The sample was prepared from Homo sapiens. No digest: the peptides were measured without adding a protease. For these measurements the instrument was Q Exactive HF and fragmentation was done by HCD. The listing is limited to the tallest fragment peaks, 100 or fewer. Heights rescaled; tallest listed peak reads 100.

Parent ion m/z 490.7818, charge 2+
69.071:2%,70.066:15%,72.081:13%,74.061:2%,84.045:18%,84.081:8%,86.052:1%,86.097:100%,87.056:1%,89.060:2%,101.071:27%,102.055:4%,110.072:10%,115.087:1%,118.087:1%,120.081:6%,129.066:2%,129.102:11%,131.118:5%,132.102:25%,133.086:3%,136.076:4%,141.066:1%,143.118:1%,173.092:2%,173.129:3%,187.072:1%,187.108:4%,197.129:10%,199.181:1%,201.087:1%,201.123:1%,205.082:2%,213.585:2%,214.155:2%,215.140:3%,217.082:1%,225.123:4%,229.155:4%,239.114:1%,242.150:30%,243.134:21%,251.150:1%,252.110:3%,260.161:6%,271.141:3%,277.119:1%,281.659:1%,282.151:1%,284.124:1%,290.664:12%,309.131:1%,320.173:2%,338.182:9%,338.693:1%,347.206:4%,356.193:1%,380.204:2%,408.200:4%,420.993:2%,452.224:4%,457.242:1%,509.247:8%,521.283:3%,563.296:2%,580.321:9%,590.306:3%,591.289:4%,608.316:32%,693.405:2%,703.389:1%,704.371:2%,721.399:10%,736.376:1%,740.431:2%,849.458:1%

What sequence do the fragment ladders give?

The precursor ion at m/z 490.7818 carries charge 2+, so its neutral mass is 979.549 Da.

Reading the b ions from the N-terminus, with a proton (1.007) as the start:
b2 201.123: +200.116 = a gap (could be L/I + S, or T + V, in either order)
b3 338.182: +137.059 = H
b4 452.224: +114.042 = N
b5 509.247: +57.023 = G
b6 608.316: +99.069 = V
b7 721.399: +113.083 = L/I
b8 849.458: +128.059 = Q
Whole peptide (MH+, less water) minus the last b ion: 113.09 = L/I

That gives {200.116}HNGVLQL; these steps do not settle the rest. L stands for leucine or isoleucine, which have the same mass.

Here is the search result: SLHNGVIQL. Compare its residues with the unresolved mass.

Gap 200.116 -> SL (200.116)
The whole peptide comes to 979.545 Da, against 979.549 measured.

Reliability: almost certain, 99%
Explained peaks:
* 86.10 = L/I immonium
* 608.32 = b6
* 242.15 = y2-H2O
* 101.07 = Q immonium
* 132.10 = y1
* 243.13 = y2-NH3
* 84.05 = Q-NH3 immonium
* 72.08 = V immonium
* 721.40 = b7
* 110.07 = H immonium
* 338.18 = b3
* 580.32 = a6
* 509.25 = b5
* 260.16 = y2
* 408.20 = internal HNGV
* 452.22 = b4
* 591.29 = b6-NH3
* 252.11 = internal HN
* 590.31 = b6-H2O
* 173.13 = a2
* 271.14 = internal NGV
* 320.17 = b3-H2O
* 704.37 = b7-NH3
* 693.41 = a7
* 87.06 = N immonium
* 703.39 = b7-H2O
* 201.12 = b2
* 309.13 = internal HNG
* 849.46 = b8
* 251.15 = internal LH